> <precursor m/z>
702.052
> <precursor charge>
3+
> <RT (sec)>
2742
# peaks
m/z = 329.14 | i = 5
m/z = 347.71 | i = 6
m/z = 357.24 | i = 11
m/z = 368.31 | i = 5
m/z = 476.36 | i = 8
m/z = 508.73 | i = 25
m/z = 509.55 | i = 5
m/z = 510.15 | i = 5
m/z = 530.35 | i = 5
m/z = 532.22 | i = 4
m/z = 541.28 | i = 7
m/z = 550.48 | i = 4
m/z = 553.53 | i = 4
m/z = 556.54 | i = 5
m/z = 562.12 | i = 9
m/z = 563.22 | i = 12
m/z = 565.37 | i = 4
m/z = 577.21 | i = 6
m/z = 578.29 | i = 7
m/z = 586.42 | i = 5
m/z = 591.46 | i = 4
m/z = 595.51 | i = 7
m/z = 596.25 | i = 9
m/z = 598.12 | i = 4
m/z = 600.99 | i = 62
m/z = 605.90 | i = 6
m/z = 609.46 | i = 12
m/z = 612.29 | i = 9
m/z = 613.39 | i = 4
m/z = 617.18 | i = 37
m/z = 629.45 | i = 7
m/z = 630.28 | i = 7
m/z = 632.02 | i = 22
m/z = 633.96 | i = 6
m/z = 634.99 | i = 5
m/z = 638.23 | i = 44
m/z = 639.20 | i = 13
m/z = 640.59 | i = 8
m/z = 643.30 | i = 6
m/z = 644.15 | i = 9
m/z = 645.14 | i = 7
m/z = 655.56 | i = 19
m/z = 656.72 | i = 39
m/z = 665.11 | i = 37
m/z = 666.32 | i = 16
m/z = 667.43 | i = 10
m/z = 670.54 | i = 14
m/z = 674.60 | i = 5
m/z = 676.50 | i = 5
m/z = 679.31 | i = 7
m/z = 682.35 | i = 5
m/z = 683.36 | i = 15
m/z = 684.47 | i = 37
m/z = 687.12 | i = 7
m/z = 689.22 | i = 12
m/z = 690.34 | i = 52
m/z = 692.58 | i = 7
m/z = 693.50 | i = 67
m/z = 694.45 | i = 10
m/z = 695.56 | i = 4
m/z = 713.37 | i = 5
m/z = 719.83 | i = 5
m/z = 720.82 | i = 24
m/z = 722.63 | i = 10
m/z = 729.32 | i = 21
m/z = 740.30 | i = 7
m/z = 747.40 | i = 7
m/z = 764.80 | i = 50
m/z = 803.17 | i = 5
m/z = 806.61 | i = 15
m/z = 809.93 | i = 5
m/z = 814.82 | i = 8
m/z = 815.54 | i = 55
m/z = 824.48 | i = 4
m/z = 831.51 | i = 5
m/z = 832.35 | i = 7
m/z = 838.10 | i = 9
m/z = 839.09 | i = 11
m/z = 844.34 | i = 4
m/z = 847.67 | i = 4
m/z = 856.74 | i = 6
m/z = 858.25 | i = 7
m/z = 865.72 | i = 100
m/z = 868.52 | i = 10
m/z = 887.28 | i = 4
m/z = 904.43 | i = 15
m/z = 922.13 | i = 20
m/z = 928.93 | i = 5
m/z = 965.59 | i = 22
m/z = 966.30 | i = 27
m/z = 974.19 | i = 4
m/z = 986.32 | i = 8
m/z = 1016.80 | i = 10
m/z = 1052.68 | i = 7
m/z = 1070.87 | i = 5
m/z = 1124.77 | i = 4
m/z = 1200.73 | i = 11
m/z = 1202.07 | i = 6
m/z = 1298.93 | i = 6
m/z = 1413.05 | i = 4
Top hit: SSSLTTAQQPSPIIPAIQHK (firm)
PTMs: none
Formula: C92H154N26O30
Monoisotopic mass: 2103.1324 Da
Cleavage: one end was not made by the enzyme
Peak annotations: y5 at 596.25 | y6 at 693.50 | y7 at 806.61 | y9 at 1016.80 | y11 at 1200.73 | y11²⁺ at 600.99 | y12²⁺ at 665.11 | y13²⁺ at 729.32 | y14²⁺ at 764.80 | y16²⁺ at 865.72 | y17²⁺ at 922.13 | y18²⁺ at 965.59 | y18³⁺ at 644.15 | b5 at 476.36 | b6 at 577.21 | b9 at 904.43 | b4-H2O at 357.24 | b17-H2O²⁺ at 838.10 | y6+i at 694.45

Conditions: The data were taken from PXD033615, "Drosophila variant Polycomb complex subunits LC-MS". Sample conditions: organism: Drosophila melanogaster; material: embryo nuclear extract; time: 12 to 24 h embryos; treatment: bait Pcl; genotype: BioTAP-tagged transgenic line; method: BioTAP-XL affinity purification. The proteins underwent trypsin digestion. Dissociation method: CID. Fragment m/z values are accurate only to about 0.5.